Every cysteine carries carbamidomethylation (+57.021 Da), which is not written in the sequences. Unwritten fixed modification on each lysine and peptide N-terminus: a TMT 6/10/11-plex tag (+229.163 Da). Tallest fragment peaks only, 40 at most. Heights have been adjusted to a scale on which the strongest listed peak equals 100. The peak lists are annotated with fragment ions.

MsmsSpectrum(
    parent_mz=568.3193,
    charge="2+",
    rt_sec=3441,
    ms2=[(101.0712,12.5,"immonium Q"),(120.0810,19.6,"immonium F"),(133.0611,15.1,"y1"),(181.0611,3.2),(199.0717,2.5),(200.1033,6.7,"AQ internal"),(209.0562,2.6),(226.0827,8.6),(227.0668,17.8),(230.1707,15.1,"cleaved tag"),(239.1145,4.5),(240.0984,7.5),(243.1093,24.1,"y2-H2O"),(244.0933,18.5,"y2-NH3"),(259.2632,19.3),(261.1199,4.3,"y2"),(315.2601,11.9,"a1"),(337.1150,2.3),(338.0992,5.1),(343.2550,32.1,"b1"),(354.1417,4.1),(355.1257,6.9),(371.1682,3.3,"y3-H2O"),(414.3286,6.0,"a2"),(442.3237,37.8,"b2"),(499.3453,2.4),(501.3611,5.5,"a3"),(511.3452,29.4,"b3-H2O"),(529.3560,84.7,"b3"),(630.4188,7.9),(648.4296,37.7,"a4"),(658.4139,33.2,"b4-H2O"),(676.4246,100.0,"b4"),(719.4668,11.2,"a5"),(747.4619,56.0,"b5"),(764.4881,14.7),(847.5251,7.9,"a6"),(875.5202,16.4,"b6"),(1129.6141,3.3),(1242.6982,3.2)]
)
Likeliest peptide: LVSFAQQN (high, 99%)
PTMs: only the fixed ones; Calculated mass: 1134.6236 Da; Precursor error: +0.4 ppm; Protein: Small, acid-soluble spore protein 2 (P84584); Position in protein: 58-65; Species: Bacillus subtilis; Neutral mass: 1134.624 Da; Termini: one end was not made by the enzyme

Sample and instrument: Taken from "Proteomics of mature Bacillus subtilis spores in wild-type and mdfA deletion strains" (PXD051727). The material is from Bacillus subtilis PY79. The proteins underwent trypsin digestion. Analysis was carried out on Orbitrap Fusion.